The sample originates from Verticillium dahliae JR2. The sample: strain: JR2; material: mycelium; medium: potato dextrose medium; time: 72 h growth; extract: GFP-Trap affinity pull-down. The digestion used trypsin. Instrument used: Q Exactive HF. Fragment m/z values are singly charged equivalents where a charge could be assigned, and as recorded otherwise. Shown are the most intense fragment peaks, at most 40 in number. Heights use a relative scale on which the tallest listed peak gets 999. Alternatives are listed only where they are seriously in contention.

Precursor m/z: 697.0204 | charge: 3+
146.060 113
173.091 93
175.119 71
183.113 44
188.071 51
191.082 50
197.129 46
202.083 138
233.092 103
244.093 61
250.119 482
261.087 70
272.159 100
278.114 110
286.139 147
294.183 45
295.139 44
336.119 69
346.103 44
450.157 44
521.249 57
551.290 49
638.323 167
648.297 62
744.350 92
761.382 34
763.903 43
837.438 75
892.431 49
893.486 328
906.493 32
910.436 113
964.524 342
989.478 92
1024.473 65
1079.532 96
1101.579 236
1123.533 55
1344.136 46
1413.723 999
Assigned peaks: y1 (175.12), y8 (893.49), y9 (964.52), y10 (1101.58), y10(2+) (551.29), y13 (1413.72), y14(2+) (763.90), b2 (278.11), b4 (450.16), b2-NH3 (261.09), b17-H2O(2+) (892.43), a2 (250.12), internal GDI (286.14), internal YGD (336.12), internal PSQHA (521.25)
Proposed peptides:
1. NYGDIIPSQHAGSTNFVIR (90%)
Precursor error: +0.2 ppm
Matched intensity: 62%
Backbone bonds with an ion: 8 of 18
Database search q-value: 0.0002
Measured neutral mass: 2088.039 Da